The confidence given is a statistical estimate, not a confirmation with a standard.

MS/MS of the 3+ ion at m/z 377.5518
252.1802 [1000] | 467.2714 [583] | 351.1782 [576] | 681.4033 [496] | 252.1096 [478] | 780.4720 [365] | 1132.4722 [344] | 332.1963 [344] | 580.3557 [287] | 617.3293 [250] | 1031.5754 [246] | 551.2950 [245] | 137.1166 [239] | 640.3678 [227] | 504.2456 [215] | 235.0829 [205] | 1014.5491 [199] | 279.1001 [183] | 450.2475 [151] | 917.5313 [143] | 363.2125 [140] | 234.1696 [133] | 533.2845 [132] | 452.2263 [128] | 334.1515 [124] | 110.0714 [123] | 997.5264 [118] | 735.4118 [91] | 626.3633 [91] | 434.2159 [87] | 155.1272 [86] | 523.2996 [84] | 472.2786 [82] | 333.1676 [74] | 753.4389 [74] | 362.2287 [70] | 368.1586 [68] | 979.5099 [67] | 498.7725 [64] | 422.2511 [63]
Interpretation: VNHVTLSQPK(+8.01)
Confidence: 0.99
Modified residues: a heavy SILAC label on K10; Molecular formula: C43[13C]6H83N13[15N]2O15; Calculated monoisotopic mass: 1129.6335 Da; Bonds covered: 8 of 9; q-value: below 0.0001; From protein: Beta-2-microglobulin (B2M, P61769); Position in protein: 102-111; Observed mass: 1129.634 Da
Annotated peaks:
110.0714 → immonium H
137.1166 → y1-H2O
155.1272 → y1
234.1696 → y2-H2O
252.1096 → internal-NH
252.1802 → y2
332.1963 → y6-H2O^2
333.1676 → b3-H2O
334.1515 → b3-NH3
351.1782 → b3
362.2287 → y3-H2O
363.2125 → y3-NH3
422.2511 → a4
450.2475 → b4
452.2263 → internal-NHVT
467.2714 → y4
523.2996 → a5
533.2845 → b5-H2O
551.2950 → b5
580.3557 → y5
681.4033 → y6
780.4720 → y7
917.5313 → y8
1014.5491 → y9-NH3
1031.5754 → y9

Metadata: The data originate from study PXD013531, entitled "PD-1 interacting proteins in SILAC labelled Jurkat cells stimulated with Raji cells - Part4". The sample material stems from Homo sapiens. The sample: strain: Jurkat T cells with heavy-labelled Raji B cells; material: PD-1-OST affinity-purified complexes from cell lysate; extract: Strep-Tactin affinity purification. The proteins had been digested by trypsin. Instrument = Orbitrap Fusion Lumos. Note that fragments of known charge are reported as if singly charged.